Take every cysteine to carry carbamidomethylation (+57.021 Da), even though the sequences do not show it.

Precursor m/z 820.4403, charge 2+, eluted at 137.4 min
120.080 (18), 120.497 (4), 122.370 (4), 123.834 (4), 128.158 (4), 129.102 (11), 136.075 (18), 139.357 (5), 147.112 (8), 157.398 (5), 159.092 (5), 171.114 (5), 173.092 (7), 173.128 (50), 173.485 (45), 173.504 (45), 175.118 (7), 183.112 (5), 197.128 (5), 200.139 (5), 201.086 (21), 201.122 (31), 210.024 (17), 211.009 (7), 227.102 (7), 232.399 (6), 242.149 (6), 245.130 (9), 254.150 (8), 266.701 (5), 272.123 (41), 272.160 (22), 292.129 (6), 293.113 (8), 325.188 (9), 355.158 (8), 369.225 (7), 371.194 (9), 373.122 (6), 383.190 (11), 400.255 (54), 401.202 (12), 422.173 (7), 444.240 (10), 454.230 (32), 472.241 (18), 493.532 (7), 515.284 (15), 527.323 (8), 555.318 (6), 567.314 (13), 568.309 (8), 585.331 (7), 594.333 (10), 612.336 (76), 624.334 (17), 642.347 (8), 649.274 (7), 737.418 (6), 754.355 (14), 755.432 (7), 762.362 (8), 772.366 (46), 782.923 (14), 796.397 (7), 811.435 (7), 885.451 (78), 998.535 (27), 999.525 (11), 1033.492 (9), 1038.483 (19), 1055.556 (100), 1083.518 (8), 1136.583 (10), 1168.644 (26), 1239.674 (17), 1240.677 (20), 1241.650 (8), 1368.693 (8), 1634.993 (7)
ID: TVAEALGILCPN[Deamidated]GPVK (confidence 0.99)
Formula: C72H122N18O23S
Calculated mass: 1638.8651 Da
Intensity explained: 65%
Neutral mass: 1638.866 Da
Order not shown by the fragments: T1-V2, G13-V15
What each peak is: {"1055.556": "y10", "885.451": "y8", "612.336": "y6", "400.255": "y4", "173.128": "a2", "772.366": "y7", "272.123": "internal AEA", "454.230": "b5-H2O", "201.122": "b2", "998.535": "y9", "1168.644": "y11", "272.160": "b3", "201.086": "internal AE", "1240.677": "y12 isotope", "472.241": "b5", "624.334": "b7-H2O", "1239.674": "y12", "515.284": "y5", "567.314": "b6-H2O", "401.202": "b4", "383.190": "b4-H2O", "129.102": "y1-H2O", "371.194": "internal VAEA", "147.112": "y1", "254.150": "b3-H2O", "642.347": "b7", "585.331": "b6", "811.435": "parent-H2O++", "755.432": "b8", "173.092": "internal AE-CO", "737.418": "b8-H2O", "242.149": "internal ALG", "171.114": "internal VA", "183.112": "b2-H2O", "197.128": "internal PV"}

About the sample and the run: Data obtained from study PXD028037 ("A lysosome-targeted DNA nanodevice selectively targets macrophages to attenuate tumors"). organism=Mus musculus. The digest was prepared with trypsin. Which instrument and fragmentation? Orbitrap Fusion Lumos and HCD.